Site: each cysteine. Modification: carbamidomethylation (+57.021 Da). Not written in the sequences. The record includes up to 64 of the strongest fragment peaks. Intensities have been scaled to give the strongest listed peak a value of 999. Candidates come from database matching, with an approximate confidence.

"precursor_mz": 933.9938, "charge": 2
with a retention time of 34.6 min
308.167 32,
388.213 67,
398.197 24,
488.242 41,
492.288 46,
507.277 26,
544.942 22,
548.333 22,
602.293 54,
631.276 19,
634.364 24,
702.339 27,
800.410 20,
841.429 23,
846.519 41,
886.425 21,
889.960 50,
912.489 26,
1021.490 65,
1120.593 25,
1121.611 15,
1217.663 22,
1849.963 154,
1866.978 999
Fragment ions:
- 492.288: y9^2+
- 631.276: b6-NH3
- 634.364: y6
- 846.519: y8
- 1021.490: b9
- 1866.978: p
Interpretation: VESFANVHHLVSTVTAR
Estimated confidence: 0.60
Other candidates: none of these (confidence 0.40)

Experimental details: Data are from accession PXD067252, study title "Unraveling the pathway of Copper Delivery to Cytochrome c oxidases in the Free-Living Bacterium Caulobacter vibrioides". The sample was taken from Caulobacter vibrioides NA1000. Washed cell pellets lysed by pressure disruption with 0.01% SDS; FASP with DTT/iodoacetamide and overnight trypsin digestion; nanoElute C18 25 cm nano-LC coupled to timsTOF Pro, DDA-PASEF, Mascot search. Conditions of this sample: strain: NA1000; material: whole cells. Cleaved with trypsin. Source instrument: timsTOF Pro.